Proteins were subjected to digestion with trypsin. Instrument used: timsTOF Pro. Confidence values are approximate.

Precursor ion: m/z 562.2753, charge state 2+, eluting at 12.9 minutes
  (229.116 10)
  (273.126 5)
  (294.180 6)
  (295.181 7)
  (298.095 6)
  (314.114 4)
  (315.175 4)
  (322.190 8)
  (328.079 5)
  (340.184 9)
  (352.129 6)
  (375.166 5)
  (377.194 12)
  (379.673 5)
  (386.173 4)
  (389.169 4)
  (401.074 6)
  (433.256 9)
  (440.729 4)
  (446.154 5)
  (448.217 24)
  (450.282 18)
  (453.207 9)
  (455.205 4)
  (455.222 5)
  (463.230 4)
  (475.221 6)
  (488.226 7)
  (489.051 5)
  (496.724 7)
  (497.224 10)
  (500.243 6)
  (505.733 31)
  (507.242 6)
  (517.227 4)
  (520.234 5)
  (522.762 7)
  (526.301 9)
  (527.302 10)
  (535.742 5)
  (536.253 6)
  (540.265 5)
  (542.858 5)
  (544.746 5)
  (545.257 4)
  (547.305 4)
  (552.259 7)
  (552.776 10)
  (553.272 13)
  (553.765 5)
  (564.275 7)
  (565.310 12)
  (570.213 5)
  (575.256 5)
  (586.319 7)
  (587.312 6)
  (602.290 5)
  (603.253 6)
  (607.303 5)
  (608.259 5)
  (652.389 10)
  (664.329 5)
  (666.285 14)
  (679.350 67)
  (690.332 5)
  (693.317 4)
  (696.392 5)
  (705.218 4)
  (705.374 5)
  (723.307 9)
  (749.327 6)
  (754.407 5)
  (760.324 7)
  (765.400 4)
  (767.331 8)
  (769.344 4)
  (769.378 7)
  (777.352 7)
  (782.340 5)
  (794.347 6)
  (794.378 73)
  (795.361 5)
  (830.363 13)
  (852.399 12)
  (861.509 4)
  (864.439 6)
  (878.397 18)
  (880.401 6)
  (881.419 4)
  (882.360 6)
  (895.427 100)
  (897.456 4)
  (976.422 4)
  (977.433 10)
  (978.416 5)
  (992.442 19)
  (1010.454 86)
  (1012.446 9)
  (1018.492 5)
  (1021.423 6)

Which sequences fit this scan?
  LDTDNDRFK 0.99

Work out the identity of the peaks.
y2 = 294.180 | y3 = 450.282 | y4 = 565.310 | y5 = 679.350 | y6 = 794.378 | y7 = 895.427 | y7²⁺ = 448.217 | y8 = 1010.454 | y8²⁺ = 505.733 | b2 = 229.116 | b7 = 830.363 | b8 = 977.433 | y3-NH3 = 433.256 | y4-H2O = 547.305 | y6-NH3 = 777.352 | y7-NH3 = 878.397 | y8-H2O = 992.442 | y8-H2O²⁺ = 496.724 | precursor-H2O²⁺ = 553.272 | precursor-NH3²⁺ = 553.765 | int DTDN = 446.154

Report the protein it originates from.
PDZ GRASP-type domain-containing protein (XAT740_LOCUS11129, A0A814DTR2, Adineta ricciae), residues 49 to 57 (not unique: other genes encoding it, 8).

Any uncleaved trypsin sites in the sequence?
1 skipped, after R7.

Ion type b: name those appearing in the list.
b2, b7 and b8.